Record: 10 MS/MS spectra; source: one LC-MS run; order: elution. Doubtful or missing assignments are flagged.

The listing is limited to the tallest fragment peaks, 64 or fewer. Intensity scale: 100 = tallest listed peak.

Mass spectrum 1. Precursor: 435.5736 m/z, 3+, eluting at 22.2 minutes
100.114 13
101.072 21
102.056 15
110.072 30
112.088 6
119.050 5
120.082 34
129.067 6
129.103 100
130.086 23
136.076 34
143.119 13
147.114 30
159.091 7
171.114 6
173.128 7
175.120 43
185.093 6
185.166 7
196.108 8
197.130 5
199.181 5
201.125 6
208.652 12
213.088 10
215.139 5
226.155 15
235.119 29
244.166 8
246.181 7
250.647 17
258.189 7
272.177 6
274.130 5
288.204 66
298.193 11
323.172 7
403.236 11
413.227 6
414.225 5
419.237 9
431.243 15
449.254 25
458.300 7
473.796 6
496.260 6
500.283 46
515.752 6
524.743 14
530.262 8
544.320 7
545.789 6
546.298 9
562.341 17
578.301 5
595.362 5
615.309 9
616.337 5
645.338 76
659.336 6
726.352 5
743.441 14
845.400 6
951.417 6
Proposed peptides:
1. HPTLLQDPDLR (very high)
What each peak is: 101.072 -> Q immonium, 110.072 -> H immonium, 112.088 -> R-NH3 immonium, 175.120 -> y1+, 235.119 -> b2+, 250.647 -> y4++, 288.204 -> y2+, 403.236 -> y3+, 431.243 -> b4-H2O+, 449.254 -> b4+, 500.283 -> y4+, 544.320 -> b5-H2O+, 562.341 -> b5+, 615.309 -> y5+, 726.352 -> y6-NH3+

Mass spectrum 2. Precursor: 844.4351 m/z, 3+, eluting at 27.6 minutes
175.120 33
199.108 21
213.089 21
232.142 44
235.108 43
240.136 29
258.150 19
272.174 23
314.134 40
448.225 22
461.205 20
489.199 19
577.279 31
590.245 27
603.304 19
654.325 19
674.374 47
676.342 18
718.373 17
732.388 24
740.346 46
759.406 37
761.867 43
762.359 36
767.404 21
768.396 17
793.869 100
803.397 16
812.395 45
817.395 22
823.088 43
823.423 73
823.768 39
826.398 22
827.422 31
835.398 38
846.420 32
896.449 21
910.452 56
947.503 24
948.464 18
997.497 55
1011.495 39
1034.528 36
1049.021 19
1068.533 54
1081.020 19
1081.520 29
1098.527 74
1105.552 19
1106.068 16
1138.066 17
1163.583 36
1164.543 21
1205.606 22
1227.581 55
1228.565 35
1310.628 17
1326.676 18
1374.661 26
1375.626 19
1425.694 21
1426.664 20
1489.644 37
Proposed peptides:
1. GSILDAM[+15.9949]RPQQLHATEITSSGFR (high)
What each peak is: 175.120 -> y1+, 240.136 -> b3-H2O+, 258.150 -> b3+, 448.225 -> y4-H2O+, 603.304 -> y11++, 654.325 -> y6+, 732.388 -> b13++, 767.404 -> y7+, 827.422 -> y15-H2O++, 896.449 -> y8+, 997.497 -> y9+, 1068.533 -> y10+, 1081.020 -> y19++, 1081.520 -> y19++ 13C, 1105.552 -> b21++, 1205.606 -> y11+, 1326.676 -> b12+
Looks chimeric with: TPDFESTGLYSAM[+15.9949]PR [z=2] - 199.108 -> b2+, 272.174 -> y2+, 314.134 -> b3+, 461.205 -> b4+, 577.279 -> y5+, 590.245 -> b5+, 740.346 -> y6+, 910.452 -> y8+, 1011.495 -> y9+, 1098.527 -> y10+

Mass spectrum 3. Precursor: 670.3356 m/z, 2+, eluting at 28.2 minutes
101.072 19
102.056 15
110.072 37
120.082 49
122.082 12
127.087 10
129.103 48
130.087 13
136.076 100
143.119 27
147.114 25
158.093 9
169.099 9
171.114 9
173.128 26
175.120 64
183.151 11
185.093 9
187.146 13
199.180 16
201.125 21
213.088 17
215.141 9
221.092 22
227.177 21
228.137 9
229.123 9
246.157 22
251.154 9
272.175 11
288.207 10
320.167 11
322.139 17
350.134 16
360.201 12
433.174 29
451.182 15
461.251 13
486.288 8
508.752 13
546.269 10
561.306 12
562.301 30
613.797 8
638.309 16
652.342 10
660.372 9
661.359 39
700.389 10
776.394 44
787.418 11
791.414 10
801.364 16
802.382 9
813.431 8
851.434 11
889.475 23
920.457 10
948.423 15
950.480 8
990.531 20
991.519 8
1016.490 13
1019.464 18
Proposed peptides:
1. LPDYSSIEIM[+15.9949]R (low)
What each peak is: 102.056 -> E immonium, 136.076 -> Y immonium, 158.093 -> y1-NH3+, 175.120 -> y1+, 183.151 -> a2+, 546.269 -> y4-H2O+, 613.797 -> y10++, 776.394 -> b7+, 851.434 -> y7+

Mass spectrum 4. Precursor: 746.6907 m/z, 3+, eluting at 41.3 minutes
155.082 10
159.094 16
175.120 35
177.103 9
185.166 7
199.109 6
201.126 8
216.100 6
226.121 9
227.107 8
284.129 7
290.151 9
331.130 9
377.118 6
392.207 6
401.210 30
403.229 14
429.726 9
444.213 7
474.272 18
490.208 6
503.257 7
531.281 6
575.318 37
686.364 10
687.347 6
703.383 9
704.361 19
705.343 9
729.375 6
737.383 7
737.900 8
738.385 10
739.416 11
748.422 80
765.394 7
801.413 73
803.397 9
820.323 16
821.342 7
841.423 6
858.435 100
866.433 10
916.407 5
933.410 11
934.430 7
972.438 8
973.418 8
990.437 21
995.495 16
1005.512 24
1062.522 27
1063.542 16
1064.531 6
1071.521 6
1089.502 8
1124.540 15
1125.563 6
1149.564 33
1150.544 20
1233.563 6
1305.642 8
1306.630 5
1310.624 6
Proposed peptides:
1. SGADLNM[+15.9949]DIGVSGFGPETAIDR (very high)
What each peak is: 155.082 -> int(GP), 175.120 -> y1+, 199.109 -> int(PE-CO), 216.100 -> b3+, 227.107 -> int(PE), 284.129 -> int(GPE), 290.151 -> y2+, 331.130 -> b4+, 377.118 -> int(NM[+15.9949]D), 392.207 -> y7-H2O++, 401.210 -> y7++, 403.229 -> y3+, 429.726 -> y8++, 444.213 -> b5+, 474.272 -> y4+, 503.257 -> y9++, 575.318 -> y5+, 686.364 -> y6-H2O+, 687.347 -> y6-NH3+, 704.361 -> y6+, 801.413 -> y7+, 820.323 -> b8+, 841.423 -> y8-NH3+, 858.435 -> y8+, 933.410 -> b9+, 972.438 -> b10-H2O+, 973.418 -> b10-NH3+, 990.437 -> b10+, 1005.512 -> y9+, 1062.522 -> y10+, 1089.502 -> b11+, 1149.564 -> y11+, 1233.563 -> b13+, 1305.642 -> y13+

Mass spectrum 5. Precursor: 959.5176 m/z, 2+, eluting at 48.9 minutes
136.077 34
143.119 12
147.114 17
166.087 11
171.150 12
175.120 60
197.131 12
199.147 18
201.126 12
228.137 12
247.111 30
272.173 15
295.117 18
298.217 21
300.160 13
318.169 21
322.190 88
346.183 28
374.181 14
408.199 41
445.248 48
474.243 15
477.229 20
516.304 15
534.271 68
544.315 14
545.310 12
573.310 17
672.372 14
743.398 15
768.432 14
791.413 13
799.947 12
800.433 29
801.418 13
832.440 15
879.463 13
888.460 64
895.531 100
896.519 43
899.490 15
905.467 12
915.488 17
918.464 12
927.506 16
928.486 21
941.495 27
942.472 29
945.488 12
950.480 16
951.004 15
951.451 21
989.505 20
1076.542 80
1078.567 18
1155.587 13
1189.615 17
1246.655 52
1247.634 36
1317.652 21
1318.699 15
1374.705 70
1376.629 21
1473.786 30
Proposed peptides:
1. VVVM[+15.9949]VGAGISTPSGIPDFR (very high)
What each peak is: 171.150 -> a2+, 175.120 -> y1+, 199.147 -> b2+, 201.126 -> int(IS), 228.137 -> int(VGA), 247.111 -> int(VM[+15.9949]), 298.217 -> b3+, 322.190 -> y2+, 346.183 -> int(VVM[+15.9949]), 445.248 -> b4+, 534.271 -> y4+, 544.315 -> b5+, 672.372 -> b7+, 791.413 -> y7+, 888.460 -> y8+, 951.004 -> prec-NH3++, 989.505 -> y9+, 1076.542 -> y10+, 1189.615 -> y11+, 1246.655 -> y12+, 1374.705 -> y14+, 1473.786 -> y15+

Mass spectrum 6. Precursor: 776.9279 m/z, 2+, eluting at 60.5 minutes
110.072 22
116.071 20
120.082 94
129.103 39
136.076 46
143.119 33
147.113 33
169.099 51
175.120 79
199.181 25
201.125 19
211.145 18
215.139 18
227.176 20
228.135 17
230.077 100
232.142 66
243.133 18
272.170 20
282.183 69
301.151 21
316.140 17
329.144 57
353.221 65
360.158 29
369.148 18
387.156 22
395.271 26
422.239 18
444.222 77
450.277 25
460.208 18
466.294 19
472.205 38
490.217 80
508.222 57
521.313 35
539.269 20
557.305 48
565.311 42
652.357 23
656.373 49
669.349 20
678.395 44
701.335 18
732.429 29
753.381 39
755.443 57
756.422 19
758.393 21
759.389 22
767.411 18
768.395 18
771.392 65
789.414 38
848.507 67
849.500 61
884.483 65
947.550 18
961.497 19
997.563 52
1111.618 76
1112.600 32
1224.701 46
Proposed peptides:
1. DNVLNLEVVLPDGR (very high)
What each peak is: 175.120 -> y1+, 230.077 -> b2+, 232.142 -> y2+, 301.151 -> a3+, 329.144 -> b3+, 444.222 -> y4+, 557.305 -> y5+, 656.373 -> y6+, 669.349 -> b6+, 755.443 -> y7+, 884.483 -> y8+, 997.563 -> y9+, 1111.618 -> y10+, 1224.701 -> y11+

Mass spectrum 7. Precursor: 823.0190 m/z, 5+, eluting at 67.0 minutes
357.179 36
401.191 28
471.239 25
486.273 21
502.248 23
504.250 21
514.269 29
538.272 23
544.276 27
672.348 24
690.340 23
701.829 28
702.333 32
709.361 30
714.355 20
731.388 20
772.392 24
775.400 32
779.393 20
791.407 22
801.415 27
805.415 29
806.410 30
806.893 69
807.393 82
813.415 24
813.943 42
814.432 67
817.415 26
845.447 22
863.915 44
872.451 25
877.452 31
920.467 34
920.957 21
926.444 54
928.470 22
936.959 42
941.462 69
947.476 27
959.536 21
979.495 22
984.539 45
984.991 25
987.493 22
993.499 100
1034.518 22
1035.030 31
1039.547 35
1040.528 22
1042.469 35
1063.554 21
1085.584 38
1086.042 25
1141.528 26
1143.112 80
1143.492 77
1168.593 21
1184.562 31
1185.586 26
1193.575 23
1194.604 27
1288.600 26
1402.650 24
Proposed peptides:
1. AFITHGGANGIYEAIYHGIPM[+15.9949]VGIPLFADQPDNIAHM[+15.9949]K (high)
What each peak is: 357.179 -> y9+++, 471.239 -> int(IYHG), 502.248 -> y4+, 514.269 -> int(PM[+15.9949]VGI), 538.272 -> y14+++, 544.276 -> int(PLFAD), 701.829 -> b14++, 702.333 -> b14++ 13C, 709.361 -> y19+++, 779.393 -> y36^5, 806.893 -> y14++, 807.393 -> y14++ 13C, 877.452 -> y8-CH4SO+, 926.444 -> b10+, 936.959 -> b18++, 941.462 -> y8+, 984.991 -> b19-NH3++, 993.499 -> b19++, 1039.547 -> b11+, 1184.562 -> b12-H2O+, 1185.586 -> b12-NH3+, 1193.575 -> b23++, 1402.650 -> b14+

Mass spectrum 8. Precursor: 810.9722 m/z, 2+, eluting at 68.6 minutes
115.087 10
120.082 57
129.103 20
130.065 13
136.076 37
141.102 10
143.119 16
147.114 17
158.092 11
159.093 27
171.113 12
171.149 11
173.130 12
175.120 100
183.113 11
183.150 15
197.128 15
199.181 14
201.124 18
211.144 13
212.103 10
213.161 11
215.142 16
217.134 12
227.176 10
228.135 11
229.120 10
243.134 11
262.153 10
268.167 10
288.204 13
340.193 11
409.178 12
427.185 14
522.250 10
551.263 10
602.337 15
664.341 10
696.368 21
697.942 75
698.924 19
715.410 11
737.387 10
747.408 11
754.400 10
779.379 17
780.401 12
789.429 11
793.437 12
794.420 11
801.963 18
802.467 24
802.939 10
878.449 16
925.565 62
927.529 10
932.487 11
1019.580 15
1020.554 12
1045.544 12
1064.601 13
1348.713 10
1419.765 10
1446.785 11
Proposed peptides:
1. [-17.0265]-QDLSLRPLIWAAVR (high)
What each peak is: 158.092 -> y1-NH3+, 159.093 -> W immonium, 175.120 -> y1+, 409.178 -> b4-H2O+, 427.185 -> b4+, 522.250 -> b5-H2O+, 602.337 -> y5+, 696.368 -> b6+, 697.942 -> y12++, 715.410 -> b13-NH3++, 801.963 -> prec-H2O++, 802.467 -> prec-NH3++, 925.565 -> y8+, 1019.580 -> b9+, 1446.785 -> b13+

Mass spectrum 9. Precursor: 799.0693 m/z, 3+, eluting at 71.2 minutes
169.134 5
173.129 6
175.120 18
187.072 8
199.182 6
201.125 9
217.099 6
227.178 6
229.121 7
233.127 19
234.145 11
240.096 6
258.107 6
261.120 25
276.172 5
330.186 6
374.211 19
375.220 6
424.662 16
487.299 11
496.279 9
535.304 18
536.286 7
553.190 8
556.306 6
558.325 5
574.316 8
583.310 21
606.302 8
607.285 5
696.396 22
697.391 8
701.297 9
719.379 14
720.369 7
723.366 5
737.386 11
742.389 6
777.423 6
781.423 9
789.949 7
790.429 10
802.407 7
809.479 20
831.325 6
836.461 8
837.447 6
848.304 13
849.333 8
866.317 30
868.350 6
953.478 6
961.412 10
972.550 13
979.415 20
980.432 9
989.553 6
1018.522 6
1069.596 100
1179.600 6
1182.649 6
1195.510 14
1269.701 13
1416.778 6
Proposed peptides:
1. QEGETSSM[+15.9949]IFSIPYIISYVSK (very high)
What each peak is: 173.129 -> int(SI-CO), 187.072 -> int(EG), 199.182 -> int(II-CO), 201.125 -> int(SI), 227.178 -> int(II), 234.145 -> y2+, 240.096 -> b2-H2O+, 258.107 -> b2+, 374.211 -> int(IPY), 496.279 -> y4+, 535.304 -> y9++, 583.310 -> y5+, 696.396 -> y6+, 737.386 -> int(PYIISY), 809.479 -> y7+, 848.304 -> b8-H2O+, 866.317 -> b8+, 972.550 -> y8+, 979.415 -> b9+, 1069.596 -> y9+, 1195.510 -> b11-H2O+, 1269.701 -> y11+, 1416.778 -> y12+

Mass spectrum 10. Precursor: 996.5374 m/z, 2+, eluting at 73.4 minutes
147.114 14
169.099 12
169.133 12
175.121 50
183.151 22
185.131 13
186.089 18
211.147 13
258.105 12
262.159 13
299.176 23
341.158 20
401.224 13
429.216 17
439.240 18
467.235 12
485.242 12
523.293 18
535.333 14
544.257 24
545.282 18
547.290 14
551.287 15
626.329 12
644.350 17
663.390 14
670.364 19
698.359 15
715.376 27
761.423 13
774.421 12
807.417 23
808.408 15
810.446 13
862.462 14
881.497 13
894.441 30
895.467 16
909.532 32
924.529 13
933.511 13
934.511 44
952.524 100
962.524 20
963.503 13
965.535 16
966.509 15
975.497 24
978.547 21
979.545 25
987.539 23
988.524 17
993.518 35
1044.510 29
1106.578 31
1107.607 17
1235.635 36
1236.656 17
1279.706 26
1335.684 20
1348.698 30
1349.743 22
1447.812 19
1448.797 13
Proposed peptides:
1. ANIVM[+15.9949]VLEIVSGGELFER (very high)
What each peak is: 175.121 -> y1+, 186.089 -> b2+, 299.176 -> b3+, 545.282 -> b5+, 547.290 -> y4-NH3+, 626.329 -> b6-H2O+, 644.350 -> b6+, 807.417 -> y7+, 894.441 -> y8+, 895.467 -> y16-NH3++, 975.497 -> y9-H2O+, 987.539 -> prec-H2O++, 993.518 -> y9+, 1106.578 -> y10+, 1235.635 -> y11+, 1447.812 -> y13+

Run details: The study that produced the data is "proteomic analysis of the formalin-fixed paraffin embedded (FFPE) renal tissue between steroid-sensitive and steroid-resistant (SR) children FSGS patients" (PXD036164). Species of origin: Homo sapiens. Experimental condition: material: kidney biopsy, formalin-fixed paraffin-embedded; clinical group: focal segmental glomerulosclerosis (children). Digestion: trypsin. Measured on Q Exactive HF (HCD).